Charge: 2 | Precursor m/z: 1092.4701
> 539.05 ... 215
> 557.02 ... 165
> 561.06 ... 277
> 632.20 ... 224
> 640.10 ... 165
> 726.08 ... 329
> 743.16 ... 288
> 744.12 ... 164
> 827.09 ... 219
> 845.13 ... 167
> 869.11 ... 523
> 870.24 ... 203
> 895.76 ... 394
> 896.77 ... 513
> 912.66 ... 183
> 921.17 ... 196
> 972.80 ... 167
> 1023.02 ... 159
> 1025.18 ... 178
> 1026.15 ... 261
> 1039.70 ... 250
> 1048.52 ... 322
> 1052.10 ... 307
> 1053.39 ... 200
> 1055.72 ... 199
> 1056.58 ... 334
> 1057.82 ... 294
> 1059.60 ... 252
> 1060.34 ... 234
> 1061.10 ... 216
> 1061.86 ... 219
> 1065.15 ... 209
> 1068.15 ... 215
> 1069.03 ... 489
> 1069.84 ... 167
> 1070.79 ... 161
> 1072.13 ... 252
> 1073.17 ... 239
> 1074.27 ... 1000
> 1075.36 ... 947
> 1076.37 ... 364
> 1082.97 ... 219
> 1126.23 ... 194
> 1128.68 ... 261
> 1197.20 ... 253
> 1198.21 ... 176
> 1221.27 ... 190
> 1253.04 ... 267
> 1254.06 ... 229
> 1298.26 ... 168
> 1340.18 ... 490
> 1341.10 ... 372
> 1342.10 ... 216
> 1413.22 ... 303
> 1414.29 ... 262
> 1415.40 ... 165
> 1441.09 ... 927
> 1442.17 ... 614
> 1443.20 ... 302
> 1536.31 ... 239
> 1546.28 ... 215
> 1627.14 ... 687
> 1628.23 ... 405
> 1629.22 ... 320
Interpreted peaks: 632.20 y6, 1253.04 y11, 1340.18 y12 +S, 1441.09 y13 +T, 921.17 y16^2+ +TLW, 557.02 b5, 743.16 b6 +W, 845.13 y8-17, 539.05 b5-18, 726.08 b6-17, 827.09 b7-17, 1082.97 prec-18^2+, 744.12 b6 13C, 1254.06 y11 13C, 1341.10 y12 13C, 1442.17 y13 13C
Match: DNLTLWTSDM(ox)Q(deam)DDGADEIK (0.40); else DN(deam)LTLWTSDM(ox)QDDGADEIK (0.05)
Precursor neutral mass: 2182.926 Da

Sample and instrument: Proteins were subjected to digestion with trypsin. The data were collected using CID fragmentation. Fragment m/z values are accurate only to about 0.5.